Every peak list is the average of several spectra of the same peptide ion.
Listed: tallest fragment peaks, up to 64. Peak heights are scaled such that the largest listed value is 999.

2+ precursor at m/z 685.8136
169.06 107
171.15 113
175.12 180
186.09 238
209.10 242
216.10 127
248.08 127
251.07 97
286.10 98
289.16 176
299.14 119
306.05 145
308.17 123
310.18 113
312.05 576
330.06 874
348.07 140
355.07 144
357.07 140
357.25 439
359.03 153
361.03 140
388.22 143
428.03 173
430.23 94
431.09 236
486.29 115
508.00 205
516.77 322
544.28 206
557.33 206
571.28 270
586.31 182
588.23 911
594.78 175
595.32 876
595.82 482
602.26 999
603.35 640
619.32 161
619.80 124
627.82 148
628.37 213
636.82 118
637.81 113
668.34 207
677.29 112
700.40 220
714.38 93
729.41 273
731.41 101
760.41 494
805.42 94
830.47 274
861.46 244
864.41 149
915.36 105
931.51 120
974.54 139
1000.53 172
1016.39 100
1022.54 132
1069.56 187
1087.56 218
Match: ANSS(+79.97)TTTAAEPLK (prob. 75%); or ANS(+79.97)STTTAAEPLK (prob. 20%)
Positional isomers that this scan does not fully resolve.
Source protein: Phosphate acetyltransferase (pta, P0A9M8)
Fragment annotation, assuming the first: 357.25 y3; 486.29 y4; 557.33 y5; 628.37 y6; 729.41 y7; 830.47 y8; 931.51 y9; 186.09 b2; 1000.53 y10-H3PO4; 1087.56 y11-H3PO4; 544.28 y11-H3PO4++; 169.06 b2-NH3; 636.82 precursor-H3PO4++

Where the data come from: Sample origin: Escherichia coli. For these spectra the fragmentation method was HCD.